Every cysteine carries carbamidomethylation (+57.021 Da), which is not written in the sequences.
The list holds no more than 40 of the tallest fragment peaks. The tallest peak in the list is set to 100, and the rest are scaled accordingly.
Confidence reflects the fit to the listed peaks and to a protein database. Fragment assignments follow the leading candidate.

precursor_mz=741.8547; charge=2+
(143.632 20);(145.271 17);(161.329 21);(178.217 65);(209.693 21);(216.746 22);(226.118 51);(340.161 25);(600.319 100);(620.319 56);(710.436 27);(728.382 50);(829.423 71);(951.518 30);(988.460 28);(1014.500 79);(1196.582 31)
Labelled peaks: y(5) (600.319) | y(7) (728.382) | y(8) (829.423) | y(10) (1014.500) | y(12) 2+ (620.319) | PQ internal (226.118) | PQN internal (340.161)
Interpretation: NEPQNATGAPGR[Deamidated]NR
Match probability: 0.65
Runners-up: NEPQNATGAPGRNR[Deamidated], 0.05
Same sequence; the site is what is uncertain.
Precursor neutral mass: 1481.695 Da

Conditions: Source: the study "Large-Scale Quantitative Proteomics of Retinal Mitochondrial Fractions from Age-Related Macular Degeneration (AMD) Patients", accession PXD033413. Source organism: Homo sapiens. Recorded for this sample: material: retinal pigment epithelium, organelle-enriched fraction; clinical group: early AMD (Minnesota Grading System stage 2). Enzyme: trypsin. Analysis was carried out on Orbitrap Fusion Lumos.